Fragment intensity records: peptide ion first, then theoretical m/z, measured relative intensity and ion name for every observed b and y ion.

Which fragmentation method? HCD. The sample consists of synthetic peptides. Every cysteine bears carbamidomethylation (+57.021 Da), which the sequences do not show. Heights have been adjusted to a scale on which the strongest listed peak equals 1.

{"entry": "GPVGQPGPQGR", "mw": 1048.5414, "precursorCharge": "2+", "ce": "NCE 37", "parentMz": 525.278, "ms2": [[155.081,0.58,"b2"],[175.119,0.04,"y1"],[232.140,0.04,"y2"],[254.150,0.17,"b3"],[257.640,0.01,"y5 2+"],[306.167,0.06,"y6 2+"],[311.171,0.08,"b4"],[360.199,0.01,"y3"],[439.230,0.04,"b5"],[457.252,0.05,"y4"],[496.767,0.01,"y10 2+"],[514.273,0.08,"y5"],[536.283,0.01,"b6"],[593.304,0.01,"b7"],[611.326,1.00,"y6"],[739.385,0.04,"y7"],[796.406,0.33,"y8"],[818.416,0.01,"b9"],[895.474,0.08,"y9"]]}

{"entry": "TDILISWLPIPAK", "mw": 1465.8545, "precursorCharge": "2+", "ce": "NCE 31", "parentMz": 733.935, "ms2": [[147.113,0.17,"y1"],[217.082,0.37,"b2"],[315.203,1.00,"y3"],[330.166,0.88,"b3"],[443.250,0.54,"b4"],[525.340,0.50,"y5"],[638.424,0.26,"y6"],[824.503,0.18,"y7"],[911.535,0.88,"y8"],[1024.619,0.60,"y9"],[1137.703,0.27,"y10"]]}

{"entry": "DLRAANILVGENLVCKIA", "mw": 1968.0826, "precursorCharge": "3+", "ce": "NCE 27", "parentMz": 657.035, "ms2": [[203.139,0.12,"y2"],[229.118,0.02,"b2"],[321.172,0.04,"b6 2+"],[331.234,0.15,"y3"],[377.714,0.47,"b7 2+"],[385.219,0.03,"b3"],[409.234,0.01,"y7 2+"],[434.256,0.65,"b8 2+"],[456.257,0.01,"b4"],[473.755,0.01,"y8 2+"],[483.790,0.31,"b9 2+"],[491.265,0.21,"y4"],[512.301,0.12,"b10 2+"],[527.294,0.04,"b5"],[551.800,0.04,"y10 2+"],[576.822,0.07,"b11 2+"],[590.333,0.22,"y5"],[633.844,0.20,"b12 2+"],[641.337,0.30,"b6"],[690.386,0.61,"b13 2+"],[703.417,0.06,"y6"],[739.920,0.17,"b14 2+"],[754.421,1.00,"b7"],[817.460,0.08,"y7"],[819.935,0.13,"b15 2+"],[867.505,0.74,"b8"],[883.983,0.12,"b16 2+"],[940.525,0.07,"b17 2+"],[946.503,0.03,"y8"],[966.573,0.35,"b9"],[1003.524,0.23,"y9"],[1023.595,0.05,"b10"],[1102.593,0.13,"y10"],[1152.637,0.04,"b11"],[1266.680,0.03,"b12"],[1379.764,0.02,"b13"],[1478.833,0.05,"b14"]]}

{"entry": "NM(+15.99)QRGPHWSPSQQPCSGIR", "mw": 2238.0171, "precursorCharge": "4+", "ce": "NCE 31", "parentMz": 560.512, "ms2": [[175.119,0.10,"y1"],[262.086,0.01,"b2"],[288.203,0.02,"y2"],[345.174,0.30,"y6 2+"],[345.224,0.07,"y3"],[370.835,0.02,"b9 3+"],[419.193,0.05,"b7 2+"],[432.196,0.02,"b11 3+"],[432.257,0.17,"y4"],[512.232,0.10,"b8 2+"],[516.748,0.04,"y9 2+"],[555.749,0.52,"b9 2+"],[565.275,0.05,"y10 2+"],[592.287,0.17,"y5"],[604.275,0.06,"b10 2+"],[647.791,0.30,"b11 2+"],[689.340,1.00,"y6"],[711.820,0.20,"b12 2+"],[775.849,0.11,"b13 2+"],[817.398,0.05,"y7"],[837.378,0.05,"b7"],[1023.458,0.05,"b8"],[1032.489,0.02,"y9"],[1110.490,0.03,"b9"]]}

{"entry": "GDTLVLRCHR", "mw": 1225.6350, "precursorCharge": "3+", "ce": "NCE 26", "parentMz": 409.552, "ms2": [[173.056,0.12,"b2"],[175.119,0.12,"y1"],[274.103,0.06,"b3"],[312.178,0.01,"y2"],[314.658,0.02,"y4 2+"],[371.200,0.25,"y5 2+"],[387.187,0.01,"b4"],[420.735,0.90,"y6 2+"],[472.209,0.02,"y3"],[477.277,0.72,"y7 2+"],[527.801,1.00,"y8 2+"],[585.314,0.03,"y9 2+"]]}

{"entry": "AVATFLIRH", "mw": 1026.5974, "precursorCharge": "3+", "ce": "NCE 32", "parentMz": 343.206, "ms2": [[156.077,0.57,"y1"],[171.113,0.35,"b2"],[269.677,0.09,"y4 2+"],[312.178,0.28,"y2"],[343.211,0.15,"y5 2+"],[425.262,0.84,"y3"],[538.346,1.00,"y4"],[685.414,0.70,"y5"],[786.462,0.14,"y6"],[857.499,0.05,"y7"]]}

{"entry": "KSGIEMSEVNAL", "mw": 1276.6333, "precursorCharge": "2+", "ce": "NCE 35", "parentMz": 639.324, "ms2": [[132.102,0.47,"y1"],[203.139,0.48,"y2"],[216.134,0.05,"b2"],[273.156,0.02,"b3"],[317.182,0.08,"y3"],[367.181,0.02,"b7 2+"],[386.240,0.16,"b4"],[416.250,0.01,"y4"],[431.702,0.03,"b8 2+"],[481.237,0.01,"b9 2+"],[515.282,0.21,"b5"],[573.777,0.12,"b11 2+"],[646.323,0.33,"b6"],[733.355,0.20,"b7"],[862.398,1.00,"b8"],[961.466,0.54,"b9"],[1075.509,0.27,"b10"],[1146.546,0.06,"b11"]]}

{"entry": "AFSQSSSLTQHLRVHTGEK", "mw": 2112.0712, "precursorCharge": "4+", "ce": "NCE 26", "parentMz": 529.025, "ms2": [[147.113,0.09,"y1"],[219.113,0.33,"b2"],[306.145,0.05,"b3"],[435.906,0.05,"y11 3+"],[502.611,0.06,"y13 3+"],[531.622,0.12,"y14 3+"],[538.802,0.06,"y9 2+"],[560.625,0.37,"b15 3+"],[560.632,0.37,"y15 3+"],[602.831,0.03,"y10 2+"],[603.318,0.17,"y16 3+"],[632.329,1.00,"y17 3+"],[653.355,0.16,"y11 2+"],[681.352,0.08,"y18 3+"],[709.897,0.11,"y12 2+"],[753.413,0.13,"y13 2+"],[796.929,0.26,"y14 2+"],[840.434,0.84,"b15 2+"],[840.445,0.84,"y15 2+"]]}